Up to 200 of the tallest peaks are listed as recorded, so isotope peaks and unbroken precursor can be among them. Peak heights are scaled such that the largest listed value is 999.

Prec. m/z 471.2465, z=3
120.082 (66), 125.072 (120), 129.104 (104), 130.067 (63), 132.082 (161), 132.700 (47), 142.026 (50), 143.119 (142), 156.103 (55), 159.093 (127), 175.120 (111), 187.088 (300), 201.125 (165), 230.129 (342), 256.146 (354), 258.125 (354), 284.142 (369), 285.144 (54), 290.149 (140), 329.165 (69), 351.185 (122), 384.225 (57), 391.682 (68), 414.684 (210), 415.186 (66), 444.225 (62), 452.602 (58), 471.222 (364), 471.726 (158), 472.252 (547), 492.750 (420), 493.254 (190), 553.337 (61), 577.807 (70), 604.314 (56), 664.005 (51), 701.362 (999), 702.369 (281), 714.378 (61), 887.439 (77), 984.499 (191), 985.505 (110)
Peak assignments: 159.093 [immonium W], 175.120 [y1], 230.129 [a2], 256.146 [internal PW-28], 258.125 [b2], 284.142 [internal PW], 285.144 [internal PW M+1], 290.149 [y2], 329.165 [b3], 351.185 [y6^2+], 444.225 [y7^2+], 492.750 [y8^2+], 493.254 [y8^2+ M+1], 577.807 [y10^2+], 604.314 [y5], 701.362 [y6], 702.369 [y6 M+1], 887.439 [y7], 984.499 [y8], 985.505 [y8 M+1]
Proposed peptide: AWAVPWPAKDDR
How sure: 0.99
Modifications: none; Formula: C66H94N18O17; Error: +9.4 ppm; Share of listed intensity explained: 60%; Bond coverage: 8 of 11; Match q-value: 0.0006; Source protein: Shikimate dehydrogenase (NADP(+)) (aroE, A0A1M6GF23); Position in protein: 179-190; Residues whose order the peaks leave open: A1-W2, A8-D10

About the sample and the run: Sample species: Desulfofundulus sp. TPOSR. Recorded for this sample: strain: TPOSR (DSM 110707); genome: GCF_011393055.1; material: cells; treatment: methanol (20 mM) as electron donor; time: mid-exponential phase. Cleaved with trypsin. Which instrument and fragmentation? Orbitrap Exploris 480 and HCD.